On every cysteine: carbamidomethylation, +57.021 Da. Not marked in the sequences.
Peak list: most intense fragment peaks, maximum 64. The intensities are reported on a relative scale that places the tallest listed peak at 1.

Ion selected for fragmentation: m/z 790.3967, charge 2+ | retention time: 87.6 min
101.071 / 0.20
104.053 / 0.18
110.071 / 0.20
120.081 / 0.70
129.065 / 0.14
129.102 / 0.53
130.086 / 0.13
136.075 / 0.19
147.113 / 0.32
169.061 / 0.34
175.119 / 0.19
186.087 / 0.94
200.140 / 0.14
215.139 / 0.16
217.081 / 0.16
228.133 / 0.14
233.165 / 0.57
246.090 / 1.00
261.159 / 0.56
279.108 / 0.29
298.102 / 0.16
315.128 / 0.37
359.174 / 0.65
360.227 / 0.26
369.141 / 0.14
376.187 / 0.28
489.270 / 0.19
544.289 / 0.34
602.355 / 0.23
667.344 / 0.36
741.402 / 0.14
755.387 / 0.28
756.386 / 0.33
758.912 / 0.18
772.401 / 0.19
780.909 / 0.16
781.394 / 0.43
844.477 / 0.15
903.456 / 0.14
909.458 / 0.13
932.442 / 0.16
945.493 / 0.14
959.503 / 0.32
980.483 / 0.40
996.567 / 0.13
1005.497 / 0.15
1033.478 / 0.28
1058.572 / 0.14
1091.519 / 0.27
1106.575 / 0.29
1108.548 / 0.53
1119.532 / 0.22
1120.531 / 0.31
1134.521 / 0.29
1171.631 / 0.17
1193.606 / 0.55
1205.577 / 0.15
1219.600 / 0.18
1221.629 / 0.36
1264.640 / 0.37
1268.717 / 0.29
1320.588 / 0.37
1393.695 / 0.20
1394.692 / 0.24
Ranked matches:
1) MNIIQAQNPFFEK 0.90
Mods: none
Marked peaks: 101.071 imm. Q | 104.053 imm. M | 120.081 imm. F | 129.102 y1-18 | 130.086 y1-17 | 147.113 y1 | 246.090 b2 | 359.174 b3 | 667.344 y5 | 781.394 y6 | 980.483 y8 | 1091.519 y9-17 | 1108.548 y9 | 1221.629 y10

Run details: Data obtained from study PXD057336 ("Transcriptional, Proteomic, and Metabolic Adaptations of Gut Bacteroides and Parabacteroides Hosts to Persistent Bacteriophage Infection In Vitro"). For digestion, trypsin was used. Run on Orbitrap Exploris 480, fragmented with HCD.